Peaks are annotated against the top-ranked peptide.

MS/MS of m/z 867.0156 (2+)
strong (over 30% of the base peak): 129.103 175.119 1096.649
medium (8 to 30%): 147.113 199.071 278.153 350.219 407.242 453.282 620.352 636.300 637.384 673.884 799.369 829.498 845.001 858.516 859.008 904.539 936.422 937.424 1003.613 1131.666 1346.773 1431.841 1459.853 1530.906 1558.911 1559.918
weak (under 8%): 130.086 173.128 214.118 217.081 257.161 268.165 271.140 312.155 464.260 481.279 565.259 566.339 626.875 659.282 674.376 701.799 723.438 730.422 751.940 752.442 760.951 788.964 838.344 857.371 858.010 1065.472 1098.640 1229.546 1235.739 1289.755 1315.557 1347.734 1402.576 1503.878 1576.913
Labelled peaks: {"175.12": "y1", "730.42": "y7", "829.50": "y8", "1096.65": "y11", "626.88": "y12^2+", "1576.91": "y16", "788.96": "y16^2+", "214.12": "b2", "271.14": "b3", "481.28": "b5", "637.38": "b6", "904.54": "b9", "1003.61": "b10", "1131.67": "b11", "566.34": "b11^2+", "1289.76": "b13", "1346.77": "b14", "673.88": "b14^2+", "1459.85": "b15", "1558.91": "b16", "257.16": "y2-NH3", "1235.74": "y12-NH3", "723.44": "y14-NH3^2+", "751.94": "y15-NH3^2+", "1559.92": "y16-NH3", "620.35": "b6-NH3", "129.10": "a1", "453.28": "a5", "1431.84": "a15", "858.01": "p-H2O^2+", "858.52": "p-NH3^2+", "268.17": "int. GPL", "752.44": "y15-NH3^2+ 13C"}
First choice: [Carbamidomethyl]-VGGPLRPGIVQTGGIVR (70%); something unlisted (30%)
Observed mass: 1732.017 Da

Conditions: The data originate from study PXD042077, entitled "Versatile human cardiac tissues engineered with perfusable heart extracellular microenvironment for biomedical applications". The sample material stems from Sus scrofa domesticus. Recorded for this sample: material: decellularized heart extracellular matrix hydrogel. The protease used was trypsin. Peptides were fragmented with HCD and the spectra were recorded on Q Exactive HF.